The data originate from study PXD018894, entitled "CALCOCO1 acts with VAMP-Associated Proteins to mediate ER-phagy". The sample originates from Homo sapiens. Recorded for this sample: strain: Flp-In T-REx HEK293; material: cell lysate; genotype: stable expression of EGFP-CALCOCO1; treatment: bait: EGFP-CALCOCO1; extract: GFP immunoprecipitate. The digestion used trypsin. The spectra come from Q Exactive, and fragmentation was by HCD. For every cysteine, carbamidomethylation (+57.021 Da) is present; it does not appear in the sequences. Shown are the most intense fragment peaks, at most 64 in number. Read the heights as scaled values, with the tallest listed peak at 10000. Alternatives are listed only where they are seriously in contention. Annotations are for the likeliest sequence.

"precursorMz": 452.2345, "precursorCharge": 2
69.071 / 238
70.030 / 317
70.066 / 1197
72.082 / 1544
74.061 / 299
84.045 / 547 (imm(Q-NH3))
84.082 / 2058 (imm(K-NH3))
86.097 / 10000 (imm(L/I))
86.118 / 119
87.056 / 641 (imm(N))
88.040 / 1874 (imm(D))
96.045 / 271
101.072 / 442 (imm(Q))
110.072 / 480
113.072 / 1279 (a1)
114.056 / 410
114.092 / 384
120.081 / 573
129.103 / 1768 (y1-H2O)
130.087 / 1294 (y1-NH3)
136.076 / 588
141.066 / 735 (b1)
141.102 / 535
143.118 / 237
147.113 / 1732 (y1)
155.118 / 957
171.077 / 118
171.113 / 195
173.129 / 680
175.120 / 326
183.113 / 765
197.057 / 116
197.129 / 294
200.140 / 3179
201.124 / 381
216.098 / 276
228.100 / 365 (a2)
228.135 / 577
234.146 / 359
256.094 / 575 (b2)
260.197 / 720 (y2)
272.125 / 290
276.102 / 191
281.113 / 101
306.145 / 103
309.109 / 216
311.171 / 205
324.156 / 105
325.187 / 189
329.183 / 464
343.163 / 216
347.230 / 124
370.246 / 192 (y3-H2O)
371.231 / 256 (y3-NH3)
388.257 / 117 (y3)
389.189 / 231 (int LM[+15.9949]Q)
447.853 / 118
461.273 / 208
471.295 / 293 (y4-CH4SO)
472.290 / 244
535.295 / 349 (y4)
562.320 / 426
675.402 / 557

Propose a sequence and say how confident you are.
[+26.0157]-NDLM[+15.9949]QLK
Probability correct: 90%
Lower-ranked matches: nothing close

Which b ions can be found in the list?
b1 and b2.